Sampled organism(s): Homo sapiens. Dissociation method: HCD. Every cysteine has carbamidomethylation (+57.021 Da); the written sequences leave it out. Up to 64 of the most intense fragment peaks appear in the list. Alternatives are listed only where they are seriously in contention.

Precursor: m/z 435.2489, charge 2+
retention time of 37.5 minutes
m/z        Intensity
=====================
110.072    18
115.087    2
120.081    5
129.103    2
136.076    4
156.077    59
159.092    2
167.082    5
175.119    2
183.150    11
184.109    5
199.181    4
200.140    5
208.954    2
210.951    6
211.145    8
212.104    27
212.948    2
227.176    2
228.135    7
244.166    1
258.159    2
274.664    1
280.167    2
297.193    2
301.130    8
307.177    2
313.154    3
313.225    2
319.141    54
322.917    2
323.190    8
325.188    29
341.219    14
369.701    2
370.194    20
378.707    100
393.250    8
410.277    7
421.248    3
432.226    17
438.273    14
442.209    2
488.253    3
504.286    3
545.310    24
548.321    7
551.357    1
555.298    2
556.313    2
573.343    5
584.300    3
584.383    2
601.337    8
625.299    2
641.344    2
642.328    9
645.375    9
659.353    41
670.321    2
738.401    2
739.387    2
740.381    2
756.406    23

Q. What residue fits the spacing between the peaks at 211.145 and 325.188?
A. The gap equals 114.043 and corresponds to asparagine (N), which has a residue mass of 114.043.

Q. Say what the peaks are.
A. y1 +H 156.077; y2 +Y 319.141; y3 +I 432.226; y4 +L 545.310; y5 +N 659.353; y6 +P 756.406; y6++ 378.707; b2 +LP 211.145; b3 +N 325.188; b4 +L 438.273; b5 +I 551.357; y2-H2O 301.130; y5-NH3 642.328; y6-NH3++ 370.194; b3-H2O 307.177; b4-NH3 421.248; a2 183.150; a3 297.193; a4 410.277; int. PN-CO 184.109; int. LI-CO 199.181; int. NL-CO 200.140; int. PN 212.104; int. LI 227.176; int. NL 228.135; int. NLI 341.219; int. NLIY 504.286; int. PNLIY 601.337; immonium H 110.072; immonium Y 136.076

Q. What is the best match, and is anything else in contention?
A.
* LPNLIYH (99%)

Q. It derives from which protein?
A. Gastric triacylglycerol lipase (LIPF, P07098), residues 358 to 364.

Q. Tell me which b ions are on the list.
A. b2, b3, b4 and b5.

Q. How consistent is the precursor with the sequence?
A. The theoretical value, m/z 435.2476, yields a relative error of +2.9 ppm.